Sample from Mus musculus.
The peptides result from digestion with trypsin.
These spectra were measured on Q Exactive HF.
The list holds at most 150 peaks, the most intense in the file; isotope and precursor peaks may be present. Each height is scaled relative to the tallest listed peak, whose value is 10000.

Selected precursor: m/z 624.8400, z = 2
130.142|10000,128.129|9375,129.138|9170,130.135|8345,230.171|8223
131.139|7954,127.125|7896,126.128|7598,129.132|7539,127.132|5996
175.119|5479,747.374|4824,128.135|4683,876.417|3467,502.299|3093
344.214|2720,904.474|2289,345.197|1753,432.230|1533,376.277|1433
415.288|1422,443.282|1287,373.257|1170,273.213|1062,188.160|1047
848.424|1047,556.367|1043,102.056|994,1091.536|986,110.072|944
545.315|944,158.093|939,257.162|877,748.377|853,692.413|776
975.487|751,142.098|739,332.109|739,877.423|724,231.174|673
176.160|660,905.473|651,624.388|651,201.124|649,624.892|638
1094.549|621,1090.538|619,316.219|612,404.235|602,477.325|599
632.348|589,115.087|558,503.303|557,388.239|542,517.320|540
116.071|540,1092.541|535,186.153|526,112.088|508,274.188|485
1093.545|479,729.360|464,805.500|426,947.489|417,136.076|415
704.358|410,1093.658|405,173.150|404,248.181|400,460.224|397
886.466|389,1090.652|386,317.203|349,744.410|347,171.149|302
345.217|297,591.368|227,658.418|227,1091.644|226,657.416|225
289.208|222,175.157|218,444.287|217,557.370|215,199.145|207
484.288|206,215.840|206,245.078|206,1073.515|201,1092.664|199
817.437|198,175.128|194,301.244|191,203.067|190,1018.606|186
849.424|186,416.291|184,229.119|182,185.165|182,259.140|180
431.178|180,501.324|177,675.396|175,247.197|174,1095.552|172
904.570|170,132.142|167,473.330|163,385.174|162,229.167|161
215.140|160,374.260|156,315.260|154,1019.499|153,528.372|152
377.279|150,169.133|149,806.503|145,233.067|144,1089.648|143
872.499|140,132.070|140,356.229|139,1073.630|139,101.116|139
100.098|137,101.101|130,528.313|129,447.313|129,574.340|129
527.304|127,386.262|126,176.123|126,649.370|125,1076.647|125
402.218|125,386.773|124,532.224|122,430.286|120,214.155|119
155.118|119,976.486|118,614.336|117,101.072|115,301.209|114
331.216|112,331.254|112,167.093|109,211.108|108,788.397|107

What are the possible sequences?
[TMT6plex]-DSLSDEVVR
Probability correct: 99%

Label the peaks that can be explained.
m/z 130.14: tag reporter
m/z 128.13: tag reporter
m/z 129.14: tag reporter
m/z 130.14: tag reporter
m/z 230.17: whole tag
m/z 131.14: tag reporter
m/z 127.13: tag reporter
m/z 126.13: tag reporter
m/z 129.13: tag reporter
m/z 127.13: tag reporter
m/z 175.12: y(1)
m/z 747.37: b(5)
m/z 128.14: tag reporter
m/z 876.42: b(6)
m/z 502.30: y(4)
m/z 904.47: y(8)
m/z 345.20: b(1)
m/z 432.23: b(2)
m/z 373.26: y(3)
m/z 848.42: a(6)
m/z 102.06: Imm-E
m/z 545.32: b(3)
m/z 158.09: y(1)-NH3
m/z 257.16: y(2)-NH3
m/z 748.38: b(5) 13C
m/z 975.49: b(7)
m/z 332.11: int(SDE)
m/z 877.42: b(6) 13C
m/z 231.17: whole tag 13C
m/z 905.47: y(8) 13C
m/z 201.12: int(SL)
m/z 404.24: a(2)
m/z 632.35: b(4)
m/z 503.30: y(4) 13C
m/z 517.32: a(3)
m/z 112.09: Imm-R-NH3
m/z 274.19: y(2)
m/z 729.36: b(5)-H2O
m/z 947.49: a(7)
m/z 704.36: y(6)
m/z 886.47: y(8)-H2O
m/z 317.20: a(1)
m/z 171.15: int(VV-CO)
m/z 199.15: int(VV)
m/z 484.29: y(4)-H2O
m/z 245.08: int(DE)
m/z 817.44: y(7)
m/z 203.07: int(SD)
m/z 849.42: a(6) 13C
m/z 229.12: int(EV)
m/z 431.18: int(SDEV)
m/z 132.14: tag reporter 13C
m/z 374.26: y(3) 13C
m/z 356.23: y(3)-NH3
m/z 527.30: b(3)-H2O
m/z 176.12: y(1) 13C
m/z 976.49: b(7) 13C
m/z 614.34: b(4)-H2O
m/z 211.11: int(EV-H2O)
Likely also present: [TMT6plex]-NVLTNTK[TMT6plex] (2+), giving y(1) 376.28, b(2) 443.28, y(2) 477.33, b(3) 556.37, y(3) 591.37, b(4) 657.42, y(4) 692.41, y(5) 805.50, y(6) 904.57